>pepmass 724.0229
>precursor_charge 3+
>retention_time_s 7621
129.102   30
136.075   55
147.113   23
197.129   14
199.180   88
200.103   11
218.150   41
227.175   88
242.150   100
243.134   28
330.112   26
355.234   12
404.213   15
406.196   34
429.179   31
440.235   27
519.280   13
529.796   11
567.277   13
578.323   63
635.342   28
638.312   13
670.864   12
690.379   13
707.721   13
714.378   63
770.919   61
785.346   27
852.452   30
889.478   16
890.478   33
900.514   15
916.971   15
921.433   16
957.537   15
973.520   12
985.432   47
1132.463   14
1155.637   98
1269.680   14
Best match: GALLQAQSGVLM(ox)AEM(ox)AYADAK [99%]
Mods: oxidation on M12 and oxidation on M15
Chemical formula: C92H152N24O32S2
Precursor error: +1.0 ppm
Matched intensity: 32%
Backbone bonds with an ion: 10 of 20
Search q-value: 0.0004
Observed mass: 2169.047 Da
Identified fragments: y1 = 147.113 | y2 = 218.150 | y4 = 404.213 | y5 = 567.277 | y6 = 638.312 | y7 = 785.346 | y9 = 985.432 | y10 = 1132.463 | b3 = 242.150 | b4 = 355.234 | y1-18 = 129.102 | y9-64 = 921.433 | Y immonium = 136.075
Likely interfering peptide: ILLEYISANPTGPLHIGHAR, charge 3, m/z 724.74; its peaks: b2 = 227.175 | y4 = 440.235 | y6 = 690.379 | y8 = 900.514 | y9 = 957.537 | y11 = 1155.637 | y12 = 1269.680

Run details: The origin of the sample is Nautilia sp. PV-1. Conditions of this sample: strain: PV-1; material: cells; genome: NZ_CP026530. Enzymatic digestion was performed using trypsin. Recorded on Q Exactive HF.